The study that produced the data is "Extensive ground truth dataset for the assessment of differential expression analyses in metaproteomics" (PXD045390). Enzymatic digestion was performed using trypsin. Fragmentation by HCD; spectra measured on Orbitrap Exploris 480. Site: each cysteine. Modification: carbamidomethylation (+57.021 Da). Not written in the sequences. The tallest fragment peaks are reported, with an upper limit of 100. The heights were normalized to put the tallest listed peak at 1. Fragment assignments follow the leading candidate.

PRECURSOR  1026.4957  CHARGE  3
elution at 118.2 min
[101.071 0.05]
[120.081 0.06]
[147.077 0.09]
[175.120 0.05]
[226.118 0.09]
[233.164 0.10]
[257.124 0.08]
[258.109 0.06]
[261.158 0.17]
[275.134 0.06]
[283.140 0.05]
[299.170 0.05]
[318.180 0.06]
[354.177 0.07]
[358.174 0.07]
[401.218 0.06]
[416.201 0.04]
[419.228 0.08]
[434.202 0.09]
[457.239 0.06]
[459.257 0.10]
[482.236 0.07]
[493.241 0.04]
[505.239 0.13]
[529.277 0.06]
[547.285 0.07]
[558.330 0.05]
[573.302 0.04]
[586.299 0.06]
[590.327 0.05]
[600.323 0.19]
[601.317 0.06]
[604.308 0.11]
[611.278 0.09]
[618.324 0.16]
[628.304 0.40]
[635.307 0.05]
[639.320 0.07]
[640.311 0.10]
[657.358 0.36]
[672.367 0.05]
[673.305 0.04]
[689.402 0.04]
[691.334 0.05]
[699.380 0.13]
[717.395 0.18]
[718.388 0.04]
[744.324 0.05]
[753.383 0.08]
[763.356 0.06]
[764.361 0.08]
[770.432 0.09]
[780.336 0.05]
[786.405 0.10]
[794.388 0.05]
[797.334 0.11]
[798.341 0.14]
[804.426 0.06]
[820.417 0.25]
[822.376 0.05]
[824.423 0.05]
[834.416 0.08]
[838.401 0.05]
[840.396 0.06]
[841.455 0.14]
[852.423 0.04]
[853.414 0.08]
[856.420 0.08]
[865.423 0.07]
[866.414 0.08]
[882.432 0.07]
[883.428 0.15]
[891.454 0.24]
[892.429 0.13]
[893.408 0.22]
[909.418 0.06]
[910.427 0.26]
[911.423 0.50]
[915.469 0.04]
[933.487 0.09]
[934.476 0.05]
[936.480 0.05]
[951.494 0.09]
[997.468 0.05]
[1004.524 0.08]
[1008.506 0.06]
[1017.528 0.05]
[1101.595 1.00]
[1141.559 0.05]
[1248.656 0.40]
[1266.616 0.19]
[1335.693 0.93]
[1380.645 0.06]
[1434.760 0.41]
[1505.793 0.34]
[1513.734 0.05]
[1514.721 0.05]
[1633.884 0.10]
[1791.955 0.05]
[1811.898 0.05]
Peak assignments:
- 147.077: y1 +Q
- 275.134: y2 +Q
- 628.304: y5 +PQQ
- 853.414: y7 +PQ
- 910.427: y8 +G
- 997.468: y9 +S
- 1266.616: y12 +PAT
- 1380.645: y13 +N
- 841.455: b8
- 1141.559: b11 +GDQ
- 1513.734: b15
- 1811.898: b18 +LAN
- 257.124: y2-H2O
- 258.109: y2-NH3
- 611.278: y5-NH3
- 893.408: y8-NH3
- 493.241: b5-NH3
- 639.320: b6-H2O
- 640.311: b6-NH3
- 753.383: b7-NH3
- 824.423: b8-NH3
- 101.071: a1
- 120.081: imm F
Proposed sequence: QVGPQFLAGDQGSIDLANPATSGPQPQQQQ
Assignment confidence: good, 90%
Competing matches: none in contention
Calculated monoisotopic mass: 3076.4850 Da | Error: -6.4 ppm | Residues the ladder does not order: Q1-A8, G9-Q11, G12-D15, L16-A17, P19-T21, P24-Q25, P26-Q28
Looks chimeric with: IFGTQAVSFPIAYGPELNK/2 at m/z 1026.55, with b2 261.158, b3 318.180, b4 419.228, b5 547.285, b6 618.324, y6 657.358, b7 717.395, b8 804.426, y7 820.417, y8 891.454, b9 951.494, y10 1101.595, y11 1248.656, y12 1335.693, y13 1434.760, y14 1505.793